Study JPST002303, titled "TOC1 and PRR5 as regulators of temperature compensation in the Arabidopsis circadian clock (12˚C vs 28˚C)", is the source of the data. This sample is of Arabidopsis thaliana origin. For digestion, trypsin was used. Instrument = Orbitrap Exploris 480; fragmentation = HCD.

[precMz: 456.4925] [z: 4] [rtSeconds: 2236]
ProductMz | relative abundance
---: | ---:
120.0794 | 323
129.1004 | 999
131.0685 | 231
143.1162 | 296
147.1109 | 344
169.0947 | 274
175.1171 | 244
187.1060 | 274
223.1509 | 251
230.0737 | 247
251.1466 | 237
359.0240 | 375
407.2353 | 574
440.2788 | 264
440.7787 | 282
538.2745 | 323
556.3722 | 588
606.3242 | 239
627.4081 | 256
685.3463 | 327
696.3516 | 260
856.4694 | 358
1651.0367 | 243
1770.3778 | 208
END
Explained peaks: y1-H2O at 129.10, y1 at 147.11, a2 at 223.15, internal GDG at 230.07, b2 at 251.15, b4 at 407.24, b5 at 538.27, y5 at 556.37, y6 at 627.41, y8 at 856.47
ID: HIVGMTGDGVNDAPALKK [0.90]
Modified residues: none
Formula: C78H131N23O25S
Mass error: +0.1 ppm
Share of listed intensity explained: 52%